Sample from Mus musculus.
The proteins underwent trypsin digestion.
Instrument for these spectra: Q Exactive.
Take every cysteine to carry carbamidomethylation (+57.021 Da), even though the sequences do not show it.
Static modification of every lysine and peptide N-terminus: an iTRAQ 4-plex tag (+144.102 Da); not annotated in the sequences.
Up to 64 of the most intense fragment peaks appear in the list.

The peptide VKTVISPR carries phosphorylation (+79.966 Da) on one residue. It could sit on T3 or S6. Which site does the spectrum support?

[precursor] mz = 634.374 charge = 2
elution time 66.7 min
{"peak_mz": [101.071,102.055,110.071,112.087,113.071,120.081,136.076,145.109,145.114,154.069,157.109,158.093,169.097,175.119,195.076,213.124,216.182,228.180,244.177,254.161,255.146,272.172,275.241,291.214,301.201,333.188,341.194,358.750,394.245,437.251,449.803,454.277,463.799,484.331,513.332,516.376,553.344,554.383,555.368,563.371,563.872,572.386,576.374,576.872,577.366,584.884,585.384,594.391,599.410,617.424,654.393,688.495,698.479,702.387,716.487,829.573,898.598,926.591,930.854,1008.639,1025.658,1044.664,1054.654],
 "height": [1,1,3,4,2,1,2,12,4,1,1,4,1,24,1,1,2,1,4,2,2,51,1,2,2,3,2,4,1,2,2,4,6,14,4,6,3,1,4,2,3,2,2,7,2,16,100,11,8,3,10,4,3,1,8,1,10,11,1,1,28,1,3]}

b4^2+ at 358.750, b3 at 617.424 and b4 at 716.487 can be matched with the modification on S6, but not with it on T3. Modification site S6, peptide VKTVIS[Phospho]PR.

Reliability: 99%
Peaks accounted for:
* 175.119 = y1
* 272.172 = y2
* 244.177 = b1
* 516.376 = b2
* 617.424 = b3
* 716.487 = b4
* 358.750 = b4^2+
* 829.573 = b5
* 157.109 = y1-H2O
* 158.093 = y1-NH3
* 254.161 = y2-H2O
* 255.146 = y2-NH3
* 341.194 = y3-H3PO4
* 454.277 = y4-H3PO4
* 553.344 = y5-H3PO4
* 654.393 = y6-H3PO4
* 926.591 = y7-H3PO4
* 463.799 = y7-H3PO4^2+
* 599.410 = b3-H2O
* 698.479 = b4-H2O
* 898.598 = b6-H3PO4
* 449.803 = b6-H3PO4^2+
* 216.182 = a1
* 688.495 = a4
* 585.384 = parent-H3PO4^2+
* 112.087 = imm R-NH3
* 145.109 = tag ion